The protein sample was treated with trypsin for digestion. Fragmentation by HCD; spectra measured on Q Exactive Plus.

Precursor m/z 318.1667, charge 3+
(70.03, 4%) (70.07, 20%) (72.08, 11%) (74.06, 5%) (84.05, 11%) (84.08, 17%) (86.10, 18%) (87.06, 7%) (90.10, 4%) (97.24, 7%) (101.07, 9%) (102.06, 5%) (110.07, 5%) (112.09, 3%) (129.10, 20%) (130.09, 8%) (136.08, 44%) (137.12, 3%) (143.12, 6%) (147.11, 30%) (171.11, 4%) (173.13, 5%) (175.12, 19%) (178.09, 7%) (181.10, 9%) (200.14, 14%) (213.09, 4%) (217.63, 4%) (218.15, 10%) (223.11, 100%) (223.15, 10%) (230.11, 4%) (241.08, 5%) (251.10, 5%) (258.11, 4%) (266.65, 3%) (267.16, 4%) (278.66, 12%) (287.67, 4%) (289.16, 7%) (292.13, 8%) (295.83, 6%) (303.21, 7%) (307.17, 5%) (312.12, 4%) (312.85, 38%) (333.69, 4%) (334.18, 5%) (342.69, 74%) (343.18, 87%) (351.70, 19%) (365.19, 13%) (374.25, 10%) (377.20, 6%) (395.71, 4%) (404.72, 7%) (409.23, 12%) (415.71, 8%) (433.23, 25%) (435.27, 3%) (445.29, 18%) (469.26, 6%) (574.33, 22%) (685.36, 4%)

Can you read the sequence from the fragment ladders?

Taking the precursor at m/z 318.1667 with its charge of 3+, we get a neutral mass of 951.478 Da.

Reading from the C-terminal end, the y series starts at water plus a proton (19.018):
y1 175.12: +156.10 = R
y2 303.21: +128.09 = K
y3 374.25: +71.04 = A
y4 445.29: +71.04 = A
y5 574.33: +129.04 = E
Spacing between the final y ion and MH+: 378.16 = an open gap

Reading, N- to C-terminus: (378.16 Da)EAAKR (unresolved stretches are given as masses).

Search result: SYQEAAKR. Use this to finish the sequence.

The gap of 378.16 is SYQ, calculated 378.154.
Its calculated mass is 951.477 Da, and the precursor gives 951.478.

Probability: 99%
Fragment matches: [(84.05, "imm. E-H2O"), (84.08, "imm. K-NH3"), (101.07, "imm. Q"), (102.06, "imm. E"), (112.09, "imm. R-NH3"), (136.08, "imm. Y"), (175.12, "y1"), (200.14, "int. AK"), (223.11, "a2"), (223.15, "y4++"), (230.11, "int. QE-CO"), (251.10, "b2"), (258.11, "int. QE"), (278.66, "y5-H2O++"), (287.67, "y5++"), (289.16, "y7+++"), (292.13, "int. YQ"), (303.21, "y2"), (342.69, "y6-H2O++"), (343.18, "y6-NH3++"), (351.70, "y6++"), (374.25, "y3"), (433.23, "y7++"), (445.29, "y4"), (574.33, "y5"), (685.36, "y6-NH3")]